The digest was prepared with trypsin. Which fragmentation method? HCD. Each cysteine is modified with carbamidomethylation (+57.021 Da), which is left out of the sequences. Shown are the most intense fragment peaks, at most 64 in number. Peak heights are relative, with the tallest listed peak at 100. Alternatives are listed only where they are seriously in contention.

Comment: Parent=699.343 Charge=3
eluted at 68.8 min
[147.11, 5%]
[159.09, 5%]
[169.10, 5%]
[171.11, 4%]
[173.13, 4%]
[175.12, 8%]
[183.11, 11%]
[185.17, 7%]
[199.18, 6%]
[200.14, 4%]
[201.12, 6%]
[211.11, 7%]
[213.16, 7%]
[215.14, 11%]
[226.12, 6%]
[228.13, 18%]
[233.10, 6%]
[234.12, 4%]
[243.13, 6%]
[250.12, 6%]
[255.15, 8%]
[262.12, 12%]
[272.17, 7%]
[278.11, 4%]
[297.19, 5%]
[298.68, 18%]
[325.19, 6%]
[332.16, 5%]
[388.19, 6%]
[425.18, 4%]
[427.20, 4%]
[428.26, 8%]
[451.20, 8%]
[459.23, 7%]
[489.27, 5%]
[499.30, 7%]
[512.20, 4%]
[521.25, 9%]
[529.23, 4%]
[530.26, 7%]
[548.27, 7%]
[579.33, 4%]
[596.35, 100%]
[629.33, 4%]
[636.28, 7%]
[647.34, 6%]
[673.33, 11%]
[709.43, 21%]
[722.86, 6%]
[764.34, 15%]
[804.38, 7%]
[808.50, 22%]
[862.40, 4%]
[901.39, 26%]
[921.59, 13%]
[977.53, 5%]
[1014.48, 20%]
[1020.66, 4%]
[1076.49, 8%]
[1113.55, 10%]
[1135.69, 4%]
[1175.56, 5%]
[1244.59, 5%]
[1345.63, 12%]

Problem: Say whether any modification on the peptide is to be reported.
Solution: No, none to report.

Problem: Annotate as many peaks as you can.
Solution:
175.12,y1
521.25,y4
636.28,y5
764.34,y6
901.39,y7
451.20,y7(2+)
1014.48,y8
1113.55,y9
1244.59,y10
1345.63,y11
673.33,y11(2+)
722.86,y12(2+)
804.38,y13(2+)
228.13,b2
548.27,y9-18(2+)
211.11,b2-17
200.14,a2
332.16,internal VTM
425.18,internal FNY

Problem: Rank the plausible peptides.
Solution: LNFNYVTMVLHQDMNTR
Match confidence: confident, 99%
Another precursor seems to contribute: ELYAAVENADVIVIPAGVPR/3 at m/z 699.39, with b2 243.13, y2 272.17, y4 428.26, y5 499.30, y6 596.35, b6 647.34, y7 709.43, y8 808.50, y9 921.59, y10 1020.66, b10 1076.49, y11 1135.69, b11 1175.56